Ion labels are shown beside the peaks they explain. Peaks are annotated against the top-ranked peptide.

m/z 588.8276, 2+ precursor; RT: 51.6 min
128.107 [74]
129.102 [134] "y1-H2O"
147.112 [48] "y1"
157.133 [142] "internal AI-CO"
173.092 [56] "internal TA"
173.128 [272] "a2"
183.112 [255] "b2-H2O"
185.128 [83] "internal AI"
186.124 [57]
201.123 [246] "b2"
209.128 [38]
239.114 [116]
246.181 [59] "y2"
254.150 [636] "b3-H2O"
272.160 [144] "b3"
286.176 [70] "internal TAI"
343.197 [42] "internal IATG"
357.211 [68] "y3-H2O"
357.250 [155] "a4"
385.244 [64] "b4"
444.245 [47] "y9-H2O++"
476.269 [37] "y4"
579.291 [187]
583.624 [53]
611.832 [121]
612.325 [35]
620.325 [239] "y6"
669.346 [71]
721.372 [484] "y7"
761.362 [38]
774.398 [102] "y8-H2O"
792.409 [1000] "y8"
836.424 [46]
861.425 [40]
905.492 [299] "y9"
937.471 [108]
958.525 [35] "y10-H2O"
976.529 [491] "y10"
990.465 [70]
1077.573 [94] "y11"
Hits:
1. VTAIATGSTEVK (almost certain)
Precursor error: +0.7 ppm | Intensity explained: 83% | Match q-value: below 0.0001

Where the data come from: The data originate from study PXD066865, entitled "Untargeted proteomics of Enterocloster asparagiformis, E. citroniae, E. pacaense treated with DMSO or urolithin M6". The protease used was trypsin. Instrument | Orbitrap Fusion.